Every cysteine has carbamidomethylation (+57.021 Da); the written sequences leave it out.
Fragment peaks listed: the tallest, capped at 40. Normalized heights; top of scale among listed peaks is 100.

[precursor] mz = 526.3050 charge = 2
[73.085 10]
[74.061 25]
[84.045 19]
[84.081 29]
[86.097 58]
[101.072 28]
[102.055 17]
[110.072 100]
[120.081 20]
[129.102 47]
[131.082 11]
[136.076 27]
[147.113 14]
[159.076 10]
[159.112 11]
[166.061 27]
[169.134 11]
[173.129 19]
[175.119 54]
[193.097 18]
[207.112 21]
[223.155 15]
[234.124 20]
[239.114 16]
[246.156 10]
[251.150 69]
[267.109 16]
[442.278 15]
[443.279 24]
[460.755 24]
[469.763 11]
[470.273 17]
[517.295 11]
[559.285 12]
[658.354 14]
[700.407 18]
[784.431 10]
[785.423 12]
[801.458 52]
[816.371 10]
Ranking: {"LHTLQGQVR": 0.99}
Mods: none
Chemical formula: C45H78N16O13
Error: +1.9 ppm
Bond coverage: 4 of 8
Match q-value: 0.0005
Peak annotations: Imm-T = 74.061, Imm-Q-17 = 84.045, Imm-L/I = 86.097, Imm-Q = 101.072, Imm-H = 110.072, y1 = 175.119, a2 = 223.155, internal HT = 239.114, b2 = 251.150, y8-18(2+) = 460.755, y8(2+) = 469.763, prec-18(2+) = 517.295, y6 = 700.407, y7-17 = 784.431, y7 = 801.458

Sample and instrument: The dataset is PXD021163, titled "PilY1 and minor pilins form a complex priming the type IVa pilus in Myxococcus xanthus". Sample from Myxococcus xanthus DK 1622. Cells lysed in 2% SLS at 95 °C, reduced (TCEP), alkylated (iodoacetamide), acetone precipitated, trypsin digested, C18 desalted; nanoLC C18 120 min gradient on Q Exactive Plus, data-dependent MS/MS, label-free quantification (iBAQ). Conditions of this sample: strain: DK1622 derivative. The proteins were cleaved with trypsin.